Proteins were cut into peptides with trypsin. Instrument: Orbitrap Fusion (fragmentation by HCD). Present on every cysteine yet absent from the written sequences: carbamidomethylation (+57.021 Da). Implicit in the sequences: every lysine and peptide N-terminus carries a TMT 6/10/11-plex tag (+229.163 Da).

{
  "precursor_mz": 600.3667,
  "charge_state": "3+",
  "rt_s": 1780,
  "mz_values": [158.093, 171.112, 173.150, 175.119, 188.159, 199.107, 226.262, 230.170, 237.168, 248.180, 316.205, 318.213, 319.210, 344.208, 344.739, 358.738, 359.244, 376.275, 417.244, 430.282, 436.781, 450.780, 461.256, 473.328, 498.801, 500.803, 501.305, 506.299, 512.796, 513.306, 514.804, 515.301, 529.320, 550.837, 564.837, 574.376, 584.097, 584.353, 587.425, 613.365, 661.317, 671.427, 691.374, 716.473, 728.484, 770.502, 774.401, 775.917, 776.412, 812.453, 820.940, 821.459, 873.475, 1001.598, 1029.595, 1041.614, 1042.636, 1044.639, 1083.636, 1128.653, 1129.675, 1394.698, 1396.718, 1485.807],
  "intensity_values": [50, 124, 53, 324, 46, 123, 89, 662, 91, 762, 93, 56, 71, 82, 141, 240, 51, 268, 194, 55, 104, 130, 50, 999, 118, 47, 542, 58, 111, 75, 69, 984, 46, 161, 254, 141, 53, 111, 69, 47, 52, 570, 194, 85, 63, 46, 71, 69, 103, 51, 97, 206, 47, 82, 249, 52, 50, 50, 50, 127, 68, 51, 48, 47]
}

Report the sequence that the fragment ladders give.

With a charge of 3+, the precursor at m/z 600.3667 amounts to 1798.078 Da as a neutral molecule.

The y series goes from the C-terminus, and its starting value is water plus a proton (19.018):
y1 376.275: +357.257 = K(+229.16)
y2 473.328: +97.053 = P
y3 574.376: +101.048 = T
y4 671.427: +97.051 = P
y5 770.502: +99.075 = V
y? 1083.636: +313.134 = a stretch of undetermined residues
Last y ion to whole peptide (MH+): 715.45 = possibly E + K(+229.16), after taking off the terminal +229.16 (order not shown)

b series (read from the N-terminus; start 1.007, a proton):
b1 587.425: +586.418 = K(+229.16) with the terminal +229.16
b2 716.473: +129.048 = E
b? 1029.595: +313.122 = a stretch of undetermined residues
b? 1128.653: +99.058 = V

These singly charged ions give only part of the sequence: KE{313.122}VPTPK.

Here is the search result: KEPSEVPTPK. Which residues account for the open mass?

PSE accounts for the 313.122 gap (calc. 313.127).
Peptide mass: 1798.081 Da (calculated).

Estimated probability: 0.99
Fragment ions: 171.112 -> int. PT-CO | 199.107 -> int. PT | 230.170 -> tag ion | 237.168 -> y2²⁺ | 358.738 -> b2²⁺ | 359.244 -> y1-NH3 | 376.275 -> y1 | 450.780 -> b4²⁺ | 473.328 -> y2 | 506.299 -> b5-H2O²⁺ | 515.301 -> b5²⁺ | 564.837 -> b6²⁺ | 574.376 -> y3 | 587.425 -> b1 | 613.365 -> b7²⁺ | 671.427 -> y4 | 716.473 -> b2 | 770.502 -> y5 | 1001.598 -> a5 | 1029.595 -> b5 | 1083.636 -> y8 | 1128.653 -> b6